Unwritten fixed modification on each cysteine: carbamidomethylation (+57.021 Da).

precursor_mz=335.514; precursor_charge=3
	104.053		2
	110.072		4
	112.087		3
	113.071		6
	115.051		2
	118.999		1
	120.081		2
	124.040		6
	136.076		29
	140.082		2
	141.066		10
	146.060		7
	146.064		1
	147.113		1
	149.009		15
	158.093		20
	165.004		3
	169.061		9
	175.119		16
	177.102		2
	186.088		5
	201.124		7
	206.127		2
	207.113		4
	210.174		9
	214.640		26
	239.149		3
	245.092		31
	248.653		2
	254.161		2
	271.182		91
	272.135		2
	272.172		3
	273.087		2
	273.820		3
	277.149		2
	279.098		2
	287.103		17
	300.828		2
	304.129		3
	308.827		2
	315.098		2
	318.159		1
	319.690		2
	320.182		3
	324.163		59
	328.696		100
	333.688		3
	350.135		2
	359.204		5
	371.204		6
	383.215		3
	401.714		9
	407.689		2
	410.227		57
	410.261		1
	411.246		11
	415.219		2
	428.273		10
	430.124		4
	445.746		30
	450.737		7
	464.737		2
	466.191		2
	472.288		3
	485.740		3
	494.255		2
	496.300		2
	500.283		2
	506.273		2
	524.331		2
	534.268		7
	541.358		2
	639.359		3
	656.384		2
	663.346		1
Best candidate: NAYDIPRR, probability 0.99
Mods: none | Chemical formula: C43H69N15O13 | Calculated mass: 1003.5199 Da | Explained intensity: 62% | Neutral mass: 1003.520 Da
Labelled peaks:
112.09 R-NH3 immonium
136.08 Y immonium
158.09 a2
169.06 b2-NH3
175.12 y1
186.09 b2
206.13 y3-NH3++
214.64 y3++
254.16 internal PR
271.18 y4++
273.82 y6+++
279.10 internal YD
319.69 y5-H2O++
320.18 y5-NH3++
328.70 y5++
350.14 internal AYD
401.71 y6-NH3++
410.23 y6++
410.26 y3-H2O
411.25 y3-NH3
428.27 y3
445.75 y7++
524.33 y4-NH3
541.36 y4
639.36 y5-NH3
656.38 y5

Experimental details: The sample analysed here came from Homo sapiens. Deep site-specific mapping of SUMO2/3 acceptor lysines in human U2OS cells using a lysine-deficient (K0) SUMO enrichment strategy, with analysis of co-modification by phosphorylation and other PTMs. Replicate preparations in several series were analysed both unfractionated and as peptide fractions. The sample: strain: U2OS; material: cells; method: Q Exactive HF; fraction: F3. Digestion: trypsin. Fragment ions were generated by HCD.